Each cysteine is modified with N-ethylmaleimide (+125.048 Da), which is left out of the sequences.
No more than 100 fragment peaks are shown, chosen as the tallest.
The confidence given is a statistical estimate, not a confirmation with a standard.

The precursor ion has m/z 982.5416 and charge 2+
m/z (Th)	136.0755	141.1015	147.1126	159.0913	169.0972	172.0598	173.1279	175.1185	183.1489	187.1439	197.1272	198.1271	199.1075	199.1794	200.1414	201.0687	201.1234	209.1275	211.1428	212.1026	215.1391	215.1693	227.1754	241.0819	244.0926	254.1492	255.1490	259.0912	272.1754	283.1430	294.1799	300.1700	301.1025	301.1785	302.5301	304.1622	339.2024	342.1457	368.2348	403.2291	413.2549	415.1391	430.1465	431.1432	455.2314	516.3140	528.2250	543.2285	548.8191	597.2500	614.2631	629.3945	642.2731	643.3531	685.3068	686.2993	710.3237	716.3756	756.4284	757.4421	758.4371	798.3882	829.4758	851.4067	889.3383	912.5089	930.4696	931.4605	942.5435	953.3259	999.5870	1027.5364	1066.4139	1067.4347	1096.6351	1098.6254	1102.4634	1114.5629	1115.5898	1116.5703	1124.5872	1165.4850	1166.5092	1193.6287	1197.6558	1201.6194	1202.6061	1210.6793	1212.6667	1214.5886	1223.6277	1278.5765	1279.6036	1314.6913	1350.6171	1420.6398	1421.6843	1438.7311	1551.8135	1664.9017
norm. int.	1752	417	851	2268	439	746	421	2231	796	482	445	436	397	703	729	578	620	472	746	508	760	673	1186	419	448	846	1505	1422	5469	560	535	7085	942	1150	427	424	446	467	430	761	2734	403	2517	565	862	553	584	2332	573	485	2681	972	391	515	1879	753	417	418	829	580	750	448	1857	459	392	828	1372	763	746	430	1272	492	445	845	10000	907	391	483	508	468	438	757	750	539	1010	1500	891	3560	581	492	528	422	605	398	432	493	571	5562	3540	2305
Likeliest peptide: WLLLCNPGLAEIIVER
Match confidence: 99%
Not ruled out: none
Mods: only the fixed ones
Theoretical neutral mass: 1963.0601 Da
Mass error: +4.3 ppm
Explained intensity: 50%
From protein: Glycogen phosphorylase, brain form (Pygb, P53534)
Position in protein: 492-507
Organism: Rattus norvegicus
Stretches of unproven order: W1-L2, G8-L9
Fragment ions:
ion	m/z
y10	1096.64
b2	300.17
y12	1438.73
a2	272.18
y11	1210.68
y13	1551.81
b3	413.25
y14	1664.90
imm. W	159.09
y1	175.12
y7	829.48
y9	999.59
int. LL	227.18
y5	629.39
int. LLC	455.23
y3	403.23
y6	758.44
int. LL-CO	199.18
y10(2+)	548.82
y4	516.31
int. NP	212.10
int. LC	342.15
b6-NH3	851.41
int. PGLA	339.20
y2	304.16

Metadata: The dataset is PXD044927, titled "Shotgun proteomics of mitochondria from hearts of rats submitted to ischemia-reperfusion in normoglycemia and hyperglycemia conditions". Species: Rattus norvegicus. Study of how hyperglycemia affects heart sensitivity to ischemia-reperfusion. Isolated rat hearts were perfused ex vivo with normoglycemic or hyperglycemic Krebs-Henseleit buffer and submitted to ischemia-reperfusion, and cardiac mitochondria were analysed by label-free shotgun proteomics. Sample details: material: cardiac mitochondria; treatment: ex vivo ischemia-reperfusion; medium: hyperglycemic Krebs-Henseleit buffer. Digestion protease: trypsin. The data come from Q Exactive HF.